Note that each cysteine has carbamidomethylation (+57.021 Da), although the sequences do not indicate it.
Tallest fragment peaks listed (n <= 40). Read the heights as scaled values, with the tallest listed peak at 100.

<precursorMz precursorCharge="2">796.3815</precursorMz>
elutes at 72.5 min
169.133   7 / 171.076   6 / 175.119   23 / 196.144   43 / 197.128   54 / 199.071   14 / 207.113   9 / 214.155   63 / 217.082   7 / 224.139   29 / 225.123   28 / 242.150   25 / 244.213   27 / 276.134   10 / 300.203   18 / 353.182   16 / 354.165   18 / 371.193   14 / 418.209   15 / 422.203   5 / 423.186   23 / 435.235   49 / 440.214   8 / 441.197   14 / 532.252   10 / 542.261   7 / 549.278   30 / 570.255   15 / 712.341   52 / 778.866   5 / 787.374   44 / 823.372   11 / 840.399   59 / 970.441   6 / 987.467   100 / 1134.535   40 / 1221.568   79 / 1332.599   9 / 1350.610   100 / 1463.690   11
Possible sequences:
  QLESFFQYNPYR 99%
Modified residues: none
Elemental formula: C75H102N18O21
Explained intensity: 80%
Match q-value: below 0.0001
Species: Entamoeba histolytica
Peak annotations: 175.12: y1, 199.07: internal ES-H2O, 214.16: a2, 217.08: internal ES, 224.14: b2-H2O, 225.12: b2-NH3, 242.15: b2, 276.13: internal FQ, 353.18: b3-H2O, 354.17: b3-NH3, 371.19: b3, 418.21: y3-NH3, 435.24: y3, 440.21: b4-H2O, 441.20: b4-NH3, 532.25: y4-NH3, 549.28: y4, 712.34: y5, 787.37: prec-H2O(2+), 823.37: y6-NH3, 840.40: y6, 970.44: y7-NH3, 987.47: y7, 1134.54: y8, 1221.57: y9, 1332.60: y10-H2O, 1350.61: y10, 1463.69: y11

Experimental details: This sample is of Entamoeba histolytica HM-1:IMSS origin. Sample details: strain: HM-1:IMSS; material: trophozoites; genotype: empty vector (pEhEx-HA mock); treatment: DSP crosslinking; medium: BIS medium; extract: anti-HA co-immunoprecipitation eluate. The proteins were cleaved with trypsin. The data come from Orbitrap Fusion Lumos.